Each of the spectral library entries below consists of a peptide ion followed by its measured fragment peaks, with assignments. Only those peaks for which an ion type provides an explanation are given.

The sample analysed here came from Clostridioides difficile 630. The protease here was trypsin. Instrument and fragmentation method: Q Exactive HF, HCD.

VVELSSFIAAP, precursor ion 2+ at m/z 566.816
<pre>
'116.071' '10000' [y1]
'120.081' '1169' [Imm-F]
'171.149' '2212' [a2]
'187.107' '1604' [y2]
'199.144' '1619' [b2]
'229.117' '287' [int. VE]
'328.187' '953' [b3]
'441.272' '230' [b4]
'744.393' '1165' [b7-H2O]
'762.402' '451' [b7]
</pre>
Confidence in the match: 99%

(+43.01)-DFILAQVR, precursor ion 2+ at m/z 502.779
<pre>
'120.081' '10000' [Imm-F]
'131.046' '201' [a1]
'158.092' '161' [y1-NH3]
'159.041' '195' [b1]
'175.119' '1539' [y1]
'200.103' '178' [int. AQ]
'257.161' '391' [y2-NH3]
'274.188' '503' [y2]
'278.114' '341' [a2]
'306.109' '3672' [b2]
'313.187' '443' [int. LAQ]
'391.199' '337' [a3]
'402.245' '758' [y3]
'419.191' '937' [b3]
'456.259' '188' [y4-NH3]
'473.284' '4749' [y4]
'569.345' '319' [y5-NH3]
'586.368' '8857' [y5]
'699.452' '2339' [y6]
'846.516' '414' [y7]
</pre>
Confidence in the match: 90%